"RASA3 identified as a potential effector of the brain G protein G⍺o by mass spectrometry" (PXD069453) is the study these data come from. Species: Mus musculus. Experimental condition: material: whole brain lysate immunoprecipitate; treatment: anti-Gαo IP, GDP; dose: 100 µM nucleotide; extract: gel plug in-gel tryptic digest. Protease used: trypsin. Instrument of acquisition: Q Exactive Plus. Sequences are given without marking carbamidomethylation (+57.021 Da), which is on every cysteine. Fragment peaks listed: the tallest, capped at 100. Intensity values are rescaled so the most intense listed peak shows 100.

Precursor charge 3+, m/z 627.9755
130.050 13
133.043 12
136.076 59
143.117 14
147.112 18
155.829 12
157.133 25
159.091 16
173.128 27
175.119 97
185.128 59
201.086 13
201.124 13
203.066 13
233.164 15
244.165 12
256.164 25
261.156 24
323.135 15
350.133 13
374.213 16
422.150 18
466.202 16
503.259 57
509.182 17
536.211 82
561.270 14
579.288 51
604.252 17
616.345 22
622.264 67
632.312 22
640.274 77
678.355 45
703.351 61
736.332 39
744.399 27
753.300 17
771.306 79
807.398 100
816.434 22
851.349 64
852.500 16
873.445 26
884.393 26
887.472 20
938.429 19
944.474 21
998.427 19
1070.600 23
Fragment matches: y1 at 175.12; y3 at 374.21; y4 at 503.26; y5 at 616.35; y6 at 744.40; y7 at 873.45; y8 at 944.47; b4 at 466.20; b5 at 579.29; b6 at 678.36; b7 at 807.40; b8 at 938.43; b5-H2O at 561.27
Candidates: {"(ac)-HSQALVEMAEQLEQAR": "75%"}